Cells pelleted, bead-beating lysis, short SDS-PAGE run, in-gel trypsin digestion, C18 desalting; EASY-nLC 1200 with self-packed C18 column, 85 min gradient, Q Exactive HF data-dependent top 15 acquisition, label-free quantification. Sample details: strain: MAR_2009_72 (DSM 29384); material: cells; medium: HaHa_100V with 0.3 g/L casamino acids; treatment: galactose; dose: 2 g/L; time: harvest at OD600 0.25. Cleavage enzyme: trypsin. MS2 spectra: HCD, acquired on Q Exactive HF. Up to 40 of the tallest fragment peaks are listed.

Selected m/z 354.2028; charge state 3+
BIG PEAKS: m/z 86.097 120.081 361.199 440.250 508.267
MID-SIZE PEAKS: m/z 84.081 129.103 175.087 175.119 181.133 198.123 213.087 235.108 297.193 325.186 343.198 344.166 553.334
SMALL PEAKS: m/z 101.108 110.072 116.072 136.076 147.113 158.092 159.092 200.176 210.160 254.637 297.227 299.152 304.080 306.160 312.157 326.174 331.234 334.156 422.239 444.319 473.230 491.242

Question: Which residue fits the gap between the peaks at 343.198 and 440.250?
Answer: A residue mass of 97.053, that of proline (P), matches the observed gap of 97.052.

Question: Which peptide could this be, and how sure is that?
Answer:
1. KVDPLFWR (prob. 0.99)

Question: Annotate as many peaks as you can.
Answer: 175.119 -> y1; 361.199 -> y2; 508.267 -> y3; 254.637 -> y3 2+; 343.198 -> b3; 440.250 -> b4; 553.334 -> b5; 158.092 -> y1-NH3; 491.242 -> y3-NH3; 210.160 -> b2-H2O; 325.186 -> b3-H2O; 326.174 -> b3-NH3; 422.239 -> b4-H2O; 101.108 -> a1; 200.176 -> a2; 213.087 -> int DP; 306.160 -> int FW-CO; 312.157 -> int VDP; 334.156 -> int FW; 84.081 -> Imm-K-NH3; 86.097 -> Imm-L/I; 120.081 -> Imm-F; 159.092 -> Imm-W

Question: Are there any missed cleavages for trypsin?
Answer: Yes, 1; the enzyme did not cut after K1.

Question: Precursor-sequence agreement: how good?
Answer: The deviation from the calculated m/z of 354.2028 is 0.0 ppm.

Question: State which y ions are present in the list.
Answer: y1, y2 and y3.